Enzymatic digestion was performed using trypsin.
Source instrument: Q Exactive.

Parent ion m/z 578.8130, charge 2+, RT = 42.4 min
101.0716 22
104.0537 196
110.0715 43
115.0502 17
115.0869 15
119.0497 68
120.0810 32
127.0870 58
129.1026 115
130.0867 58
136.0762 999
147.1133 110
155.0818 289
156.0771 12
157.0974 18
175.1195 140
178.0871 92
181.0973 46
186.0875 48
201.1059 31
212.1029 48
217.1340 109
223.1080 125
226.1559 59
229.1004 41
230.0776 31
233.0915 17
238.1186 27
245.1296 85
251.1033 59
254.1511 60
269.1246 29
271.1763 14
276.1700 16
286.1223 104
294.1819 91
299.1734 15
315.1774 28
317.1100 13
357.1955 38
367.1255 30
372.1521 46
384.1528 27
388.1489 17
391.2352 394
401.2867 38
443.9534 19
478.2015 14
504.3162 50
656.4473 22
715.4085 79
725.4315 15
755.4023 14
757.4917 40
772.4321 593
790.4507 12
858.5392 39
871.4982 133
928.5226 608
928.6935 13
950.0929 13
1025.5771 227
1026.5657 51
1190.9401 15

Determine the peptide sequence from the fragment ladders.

The neutral mass is 1155.611 Da for the 2+ precursor at m/z 578.8130.

Start at 19.018 (water plus a proton) and follow the y series from the C-terminus:
y1 175.1195: +156.1017 = R
y3 401.2867: +226.1672 = a mass that would fit L/I + L/I
y? 715.4085: +314.1218 = a gap that could be Q + W
y? 772.4321: +57.0236 = G
y? 871.4982: +99.0661 = V
y? 928.5226: +57.0244 = G
y? 1025.5771: +97.0545 = P
Subtracting the last y ion from MH+: 131.04 = M

Starting from a proton (1.007), the b series reads from the N-terminus:
b2 229.1004: +228.0931 = a gap that could be D + L/I, or E + V, or M + P, or N + N
b3 286.1223: +57.0219 = G

Together the steps give MPGVG<gap 314.1218><gap 226.1672>R, with each open stretch written as its mass.

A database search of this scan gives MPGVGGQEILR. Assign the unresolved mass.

- GQE: calculated 314.123, observed 314.1218
- IL: calculated 226.168, observed 226.1672
Peptide mass: 1155.607 Da (calculated).

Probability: 99%
Identified fragments: 101.0716 [imm. Q]; 104.0537 [imm. M]; 175.1195 [y1+]; 201.1059 [a2+]; 229.1004 [b2+]; 254.1511 [int. PGV]; 271.1763 [y2-NH3+]; 286.1223 [b3+]; 372.1521 [int. GGQE]; 401.2867 [y3+]; 715.4085 [y6+]; 755.4023 [y7-NH3+]; 772.4321 [y7+]; 871.4982 [y8+]; 928.5226 [y9+]; 1025.5771 [y10+]